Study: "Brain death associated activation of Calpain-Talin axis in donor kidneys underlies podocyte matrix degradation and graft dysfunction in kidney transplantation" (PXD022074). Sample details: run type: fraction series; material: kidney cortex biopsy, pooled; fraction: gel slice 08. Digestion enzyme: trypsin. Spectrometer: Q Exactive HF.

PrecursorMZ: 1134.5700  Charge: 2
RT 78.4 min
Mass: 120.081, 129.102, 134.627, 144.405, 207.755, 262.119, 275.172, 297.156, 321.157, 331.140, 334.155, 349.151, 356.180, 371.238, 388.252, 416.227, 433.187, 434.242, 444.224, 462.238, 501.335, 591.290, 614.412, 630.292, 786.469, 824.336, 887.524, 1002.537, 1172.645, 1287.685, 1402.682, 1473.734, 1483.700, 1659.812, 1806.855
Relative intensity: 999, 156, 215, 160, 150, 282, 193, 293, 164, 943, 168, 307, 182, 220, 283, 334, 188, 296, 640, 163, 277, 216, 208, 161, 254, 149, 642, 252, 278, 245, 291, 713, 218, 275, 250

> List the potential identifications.
GGFSIFWADDGLDTGDLLLQK
P(correct): 0.90

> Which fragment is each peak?
120.081 (immonium F) | 129.102 (y1-H2O) | 262.119 (b3) | 275.172 (y2) | 331.140 (b4-H2O) | 334.155 (internal FW) | 349.151 (b4) | 388.252 (y3) | 444.224 (b5-H2O) | 462.238 (b5) | 501.335 (y4) | 591.290 (b6-H2O) | 614.412 (y5) | 786.469 (y7) | 887.524 (y8) | 1002.537 (y9) | 1172.645 (y11) | 1287.685 (y12) | 1402.682 (y13) | 1473.734 (y14) | 1659.812 (y15) | 1806.855 (y16)

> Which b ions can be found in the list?
b3, b4 and b5.